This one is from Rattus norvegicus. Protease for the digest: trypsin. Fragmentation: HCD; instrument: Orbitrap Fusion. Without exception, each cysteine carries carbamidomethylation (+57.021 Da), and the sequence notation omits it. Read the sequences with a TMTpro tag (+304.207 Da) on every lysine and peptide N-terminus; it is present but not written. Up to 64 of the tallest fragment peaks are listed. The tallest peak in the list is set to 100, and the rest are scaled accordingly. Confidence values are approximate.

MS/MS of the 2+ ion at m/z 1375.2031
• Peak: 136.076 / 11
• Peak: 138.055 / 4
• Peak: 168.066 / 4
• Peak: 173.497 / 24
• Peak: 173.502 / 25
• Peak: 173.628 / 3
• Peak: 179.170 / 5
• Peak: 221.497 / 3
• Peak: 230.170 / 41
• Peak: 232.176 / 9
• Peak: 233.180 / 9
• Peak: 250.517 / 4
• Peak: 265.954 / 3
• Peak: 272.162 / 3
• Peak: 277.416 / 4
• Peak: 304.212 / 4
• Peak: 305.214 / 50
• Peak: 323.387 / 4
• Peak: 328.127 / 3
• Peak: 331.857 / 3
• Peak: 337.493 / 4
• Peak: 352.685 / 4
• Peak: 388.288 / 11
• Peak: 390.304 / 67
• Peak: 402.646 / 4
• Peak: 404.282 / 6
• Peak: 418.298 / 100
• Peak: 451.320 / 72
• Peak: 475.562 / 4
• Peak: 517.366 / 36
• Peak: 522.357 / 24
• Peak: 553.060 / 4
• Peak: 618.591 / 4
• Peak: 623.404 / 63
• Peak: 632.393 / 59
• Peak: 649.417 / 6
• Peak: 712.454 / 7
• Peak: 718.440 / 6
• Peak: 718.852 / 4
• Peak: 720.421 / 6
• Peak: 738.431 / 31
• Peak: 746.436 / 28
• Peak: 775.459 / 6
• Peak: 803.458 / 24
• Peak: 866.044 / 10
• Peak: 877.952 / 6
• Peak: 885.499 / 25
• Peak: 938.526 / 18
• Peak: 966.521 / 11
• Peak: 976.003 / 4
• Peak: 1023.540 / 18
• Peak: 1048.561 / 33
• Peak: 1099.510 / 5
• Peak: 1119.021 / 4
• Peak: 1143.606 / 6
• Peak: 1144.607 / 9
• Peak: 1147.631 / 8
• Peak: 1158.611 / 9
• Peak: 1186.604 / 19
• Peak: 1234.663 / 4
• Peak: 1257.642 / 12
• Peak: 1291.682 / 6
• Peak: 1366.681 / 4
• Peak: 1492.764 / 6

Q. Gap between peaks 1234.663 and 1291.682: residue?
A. Subtraction gives 57.019, which matches the residue mass of glycine (G) (57.021).

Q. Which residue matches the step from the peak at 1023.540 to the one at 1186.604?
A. A difference of 163.064 is observed; it matches tyrosine (Y), residue mass 163.063.

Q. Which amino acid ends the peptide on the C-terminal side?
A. The residue is lysine (K).

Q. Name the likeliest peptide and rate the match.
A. IVDNGYGYASNGSVYFDTAK
Certainty: secure

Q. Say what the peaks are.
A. [(451.32, "y1"), (522.36, "y2"), (623.40, "y3"), (738.43, "y4"), (885.50, "y5"), (1048.56, "y6"), (1147.63, "y7"), (1234.66, "y8"), (1291.68, "y9"), (1492.76, "y11"), (418.30, "b1"), (517.37, "b2"), (632.39, "b3"), (746.44, "b4"), (803.46, "b5"), (966.52, "b6"), (1023.54, "b7"), (1186.60, "b8"), (1257.64, "b9"), (720.42, "y4-H2O"), (390.30, "a1"), (718.44, "a4"), (775.46, "a5"), (938.53, "a6"), (1158.61, "a8"), (1366.68, "parent-NH3 2+"), (136.08, "imm(Y)"), (305.21, "tag ion")]

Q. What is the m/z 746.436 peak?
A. m/z 746.436 is labelled b4, which refers to the first 4 residues (IVDN), charge 1+.

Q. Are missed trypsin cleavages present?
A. None.

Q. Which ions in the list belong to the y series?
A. y1, y2, y3, y4, y5, y6, y7, y8, y9 and y11.

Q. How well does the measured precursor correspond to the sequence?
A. m/z (calc) = 1375.2019; error = +0.9 ppm.